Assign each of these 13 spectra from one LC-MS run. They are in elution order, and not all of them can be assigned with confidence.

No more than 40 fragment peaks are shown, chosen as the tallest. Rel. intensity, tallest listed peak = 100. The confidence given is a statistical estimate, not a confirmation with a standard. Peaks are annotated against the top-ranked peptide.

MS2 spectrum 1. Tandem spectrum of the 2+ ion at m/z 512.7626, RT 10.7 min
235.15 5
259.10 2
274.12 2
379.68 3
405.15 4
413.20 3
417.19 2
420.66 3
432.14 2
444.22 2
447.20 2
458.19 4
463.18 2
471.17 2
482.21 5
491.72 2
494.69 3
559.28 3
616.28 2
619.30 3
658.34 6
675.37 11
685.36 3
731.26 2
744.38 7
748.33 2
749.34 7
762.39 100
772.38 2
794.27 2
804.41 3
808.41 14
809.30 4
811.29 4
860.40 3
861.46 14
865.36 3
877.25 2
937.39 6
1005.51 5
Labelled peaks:
ion	m/z
y6	675.37
y7	762.39
y8	861.46
y6-NH3	658.34
y7-H2O	744.38
Possible identities:
* YVSAEAEKK (tentative)
* YVSETIQGK (doubtful)
More than one sequence is compatible with the scan.

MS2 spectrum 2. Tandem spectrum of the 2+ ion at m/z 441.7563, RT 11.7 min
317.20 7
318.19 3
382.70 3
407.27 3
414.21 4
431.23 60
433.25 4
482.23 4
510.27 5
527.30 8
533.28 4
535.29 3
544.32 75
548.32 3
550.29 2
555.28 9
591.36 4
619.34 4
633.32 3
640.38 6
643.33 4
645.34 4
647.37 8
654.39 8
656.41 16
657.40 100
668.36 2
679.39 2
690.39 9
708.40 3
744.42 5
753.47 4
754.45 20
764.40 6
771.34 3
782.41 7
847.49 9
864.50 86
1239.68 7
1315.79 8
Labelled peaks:
ion	m/z
y4	431.23
y5	544.32
y6	657.40
y7	754.45
b7	708.40
y4-NH3	414.21
y6-NH3	640.38
b5-H2O	548.32
b7-H2O	690.39
Possible identities:
* QPIINAAR (confident)
Calculated monoisotopic mass: 881.5083 Da
Precursor mass error: -11.6 ppm
Bond coverage: 5 of 7
Taxon: Periconia digitata
Termini: one end was not made by the enzyme

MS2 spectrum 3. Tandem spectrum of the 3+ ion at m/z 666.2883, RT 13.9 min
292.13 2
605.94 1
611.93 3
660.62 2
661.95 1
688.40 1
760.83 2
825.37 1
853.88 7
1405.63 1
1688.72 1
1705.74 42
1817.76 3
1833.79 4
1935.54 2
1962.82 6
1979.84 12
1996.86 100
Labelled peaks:
ion	m/z
y6	688.40
y12	1405.63
y13(2+)	760.83
y15	1705.74
y16	1833.79
y16(3+)	611.93
b2	292.13
y15-NH3	1688.72
prec-NH3(3+)	660.62
prec	1996.86
Possible identities:
* YQGQDDDDEDKETAVIR (fairly confident)
Calculated monoisotopic mass: 1995.8658 Da
Precursor mass error: -11.3 ppm
Bond coverage: 5 of 16
Taxon: Periconia digitata
Termini: one end was not made by the enzyme

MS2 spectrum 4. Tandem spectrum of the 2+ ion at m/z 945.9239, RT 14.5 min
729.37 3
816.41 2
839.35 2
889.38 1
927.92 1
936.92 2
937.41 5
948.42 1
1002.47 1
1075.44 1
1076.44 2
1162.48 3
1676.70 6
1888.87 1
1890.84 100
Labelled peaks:
ion	m/z
y10	889.38
y12	1075.44
y13	1162.48
y19	1676.70
b8	729.37
b9	816.41
b11	1002.47
prec-H2O(2+)	936.92
prec-NH3(2+)	937.41
prec	1890.84
Possible identities:
* TLGTGDALSGEGGSGGGNNNR (tentative)

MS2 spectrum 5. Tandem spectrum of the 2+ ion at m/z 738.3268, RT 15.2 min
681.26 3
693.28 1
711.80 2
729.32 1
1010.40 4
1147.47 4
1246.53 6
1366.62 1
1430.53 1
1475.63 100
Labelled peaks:
ion	m/z
y4	681.26
y8	1147.47
y9	1246.53
prec-H2O(2+)	729.32
Possible identities:
* TQVHDTIWC(+57.02)C(+57.02)R (fairly confident)
Calculated monoisotopic mass: 1474.6446 Da
Precursor mass error: -3.7 ppm
Bond coverage: 3 of 10
Taxon: Periconia digitata
Termini: one end was not made by the enzyme

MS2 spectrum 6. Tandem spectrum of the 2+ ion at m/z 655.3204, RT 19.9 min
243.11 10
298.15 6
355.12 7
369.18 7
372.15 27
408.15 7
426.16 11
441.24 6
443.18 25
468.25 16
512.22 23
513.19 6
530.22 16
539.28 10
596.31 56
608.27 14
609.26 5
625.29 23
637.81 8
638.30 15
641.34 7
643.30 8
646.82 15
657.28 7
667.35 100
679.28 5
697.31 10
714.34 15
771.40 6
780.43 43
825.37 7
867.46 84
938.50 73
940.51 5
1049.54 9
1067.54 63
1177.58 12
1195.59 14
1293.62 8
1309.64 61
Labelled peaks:
ion	m/z
y3	298.15
y4	369.18
y5	468.25
y6	539.28
y7	596.31
y8	667.35
y9	780.43
y10	867.46
y11	938.50
y12	1067.54
y13	1195.59
b2	243.11
b3	372.15
b4	443.18
b5	530.22
b6	643.30
b7	714.34
y12-H2O	1049.54
y13-H2O	1177.58
b3-NH3	355.12
b4-NH3	426.16
b5-NH3	513.19
b6-H2O	625.29
b7-NH3	697.31
b9-NH3	825.37
prec-NH3(2+)	646.82
prec	1309.64
Possible identities:
* NQEASIAGAVAAAH (confident)
Calculated monoisotopic mass: 1308.6422 Da
Precursor mass error: -12.2 ppm
Bond coverage: 11 of 13
Taxon: Periconia digitata
Termini: one end was not made by the enzyme

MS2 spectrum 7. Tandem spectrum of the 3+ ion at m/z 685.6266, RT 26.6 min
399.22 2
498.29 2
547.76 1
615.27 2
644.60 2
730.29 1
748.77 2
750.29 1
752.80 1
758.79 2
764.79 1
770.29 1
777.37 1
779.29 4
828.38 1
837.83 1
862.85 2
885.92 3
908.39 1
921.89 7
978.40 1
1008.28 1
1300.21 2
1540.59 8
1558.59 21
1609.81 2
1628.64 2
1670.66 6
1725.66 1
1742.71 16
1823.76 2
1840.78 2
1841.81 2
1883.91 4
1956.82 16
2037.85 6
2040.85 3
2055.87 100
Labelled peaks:
ion	m/z
y7	777.37
y14(2+)	779.29
y15	1670.66
y17	1840.78
y18(2+)	978.40
b5	498.29
y14-H2O(2+)	770.29
y16-NH3(2+)	862.85
y17-NH3	1823.76
Possible identities:
* VDVALPSATQNEVSEDEAK, carrying an iron(III) ion in place of three protons (+52.911 Da) at an undetermined site (tentative)

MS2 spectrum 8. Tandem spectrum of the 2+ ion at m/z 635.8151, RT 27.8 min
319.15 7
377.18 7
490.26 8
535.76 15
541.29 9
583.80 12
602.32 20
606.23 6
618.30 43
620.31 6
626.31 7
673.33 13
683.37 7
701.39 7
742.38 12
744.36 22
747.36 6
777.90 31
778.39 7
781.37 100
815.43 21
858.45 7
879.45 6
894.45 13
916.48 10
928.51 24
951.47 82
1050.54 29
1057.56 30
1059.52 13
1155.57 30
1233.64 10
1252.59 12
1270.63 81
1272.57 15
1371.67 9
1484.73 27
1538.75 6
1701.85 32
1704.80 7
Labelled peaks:
ion	m/z
y6	618.30
y7	781.37
y8	894.45
y9	951.47
y10	1050.54
b4	377.18
b5	490.26
prec	1270.63
Possible identities:
* GYVGIYGIEDGK (fairly confident)
Calculated monoisotopic mass: 1269.6241 Da
Precursor mass error: -6.7 ppm
Bond coverage: 5 of 11
Taxon: Periconia digitata
Termini: one end was not made by the enzyme

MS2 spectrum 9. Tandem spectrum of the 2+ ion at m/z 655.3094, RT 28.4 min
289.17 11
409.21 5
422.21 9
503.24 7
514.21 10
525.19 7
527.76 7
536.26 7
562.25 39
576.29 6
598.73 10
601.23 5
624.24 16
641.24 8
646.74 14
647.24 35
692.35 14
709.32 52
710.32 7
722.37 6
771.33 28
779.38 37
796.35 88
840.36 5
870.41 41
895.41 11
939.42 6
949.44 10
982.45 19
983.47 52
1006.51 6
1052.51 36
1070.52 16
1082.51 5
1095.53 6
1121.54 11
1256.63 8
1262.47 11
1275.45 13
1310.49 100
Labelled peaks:
ion	m/z
y5	692.35
y6	779.38
y8	1006.51
y9	1121.54
b5-NH3	514.21
Possible identities:
* STDNLSC(+57.02)MIIR (leaning)

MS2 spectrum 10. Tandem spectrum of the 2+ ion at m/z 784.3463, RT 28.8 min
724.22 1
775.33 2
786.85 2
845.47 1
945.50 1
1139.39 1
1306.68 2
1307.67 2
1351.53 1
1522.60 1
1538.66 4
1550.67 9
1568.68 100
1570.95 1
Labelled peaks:
ion	m/z
y9	845.47
prec-H2O(2+)	775.33
Possible identities:
* SPGDVDVSGAEAVLAK + an iron(III) ion in place of three protons (+52.911 Da) (site open) (tentative)

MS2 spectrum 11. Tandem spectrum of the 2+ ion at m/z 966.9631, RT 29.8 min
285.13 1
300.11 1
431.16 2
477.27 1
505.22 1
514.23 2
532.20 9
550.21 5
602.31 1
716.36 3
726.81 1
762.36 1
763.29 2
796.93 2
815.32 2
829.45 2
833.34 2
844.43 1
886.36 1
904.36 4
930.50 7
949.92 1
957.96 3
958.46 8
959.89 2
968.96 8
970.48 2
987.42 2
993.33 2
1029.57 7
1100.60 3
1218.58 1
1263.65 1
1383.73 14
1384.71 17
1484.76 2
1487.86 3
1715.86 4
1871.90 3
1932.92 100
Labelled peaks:
ion	m/z
y6	716.36
y7	829.45
y8	930.50
y9	1029.57
y10	1100.60
y13	1383.73
y14	1484.76
b5	550.21
b8	833.34
b9	904.36
b4-H2O	431.16
b5-H2O	532.20
b8-H2O	815.32
b9-H2O	886.36
prec-H2O(2+)	957.96
prec-NH3(2+)	958.46
prec	1932.92
Possible identities:
* MDTTTPDAAVTLNAQLDR (fairly confident)
Calculated monoisotopic mass: 1931.9259 Da
Precursor mass error: -7.3 ppm
Bond coverage: 7 of 17
Taxon: Periconia digitata
Termini: one end was not made by the enzyme

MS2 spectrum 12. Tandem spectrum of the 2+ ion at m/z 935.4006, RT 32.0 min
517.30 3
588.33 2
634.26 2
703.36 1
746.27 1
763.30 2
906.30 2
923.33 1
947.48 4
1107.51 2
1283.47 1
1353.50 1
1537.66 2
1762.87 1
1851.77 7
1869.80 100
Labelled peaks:
ion	m/z
y5	517.30
y6	588.33
y7	703.36
y9	947.48
y10	1107.51
b5	634.26
b6	763.30
b7	923.33
b11	1353.50
b6-NH3	746.27
b7-NH3	906.30
prec	1869.80
Possible identities:
* WFGNEEC(+57.02)PFDAPVSSK (fairly confident)
Calculated monoisotopic mass: 1868.8039 Da
Precursor mass error: -9.2 ppm
Bond coverage: 6 of 15
Taxon: Periconia digitata
Termini: one end was not made by the enzyme

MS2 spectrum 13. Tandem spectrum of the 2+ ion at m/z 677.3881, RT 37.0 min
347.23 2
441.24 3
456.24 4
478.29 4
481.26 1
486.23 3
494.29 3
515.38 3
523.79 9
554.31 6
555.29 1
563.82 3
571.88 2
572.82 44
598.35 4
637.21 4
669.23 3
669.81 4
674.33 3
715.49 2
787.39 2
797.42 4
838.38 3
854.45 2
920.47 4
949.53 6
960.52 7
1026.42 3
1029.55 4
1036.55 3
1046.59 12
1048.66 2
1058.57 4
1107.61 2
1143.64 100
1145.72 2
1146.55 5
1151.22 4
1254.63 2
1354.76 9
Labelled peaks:
ion	m/z
y3	347.23
y8	949.53
y9	1046.59
y9(2+)	523.79
y10	1143.64
y9-NH3	1029.55
y10-NH3(2+)	563.82
Possible identities:
* PIPPFVNLESLK (tentative)

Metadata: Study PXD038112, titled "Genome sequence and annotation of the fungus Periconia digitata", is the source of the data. The material is from Periconia digitata. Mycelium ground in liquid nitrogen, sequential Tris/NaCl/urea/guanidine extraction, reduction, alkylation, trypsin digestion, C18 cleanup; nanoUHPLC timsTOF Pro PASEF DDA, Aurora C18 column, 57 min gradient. Sample details: strain: Y3 (CNCM I-4278); material: mycelium. Proteins were cut into peptides with trypsin. Acquired on timsTOF Pro.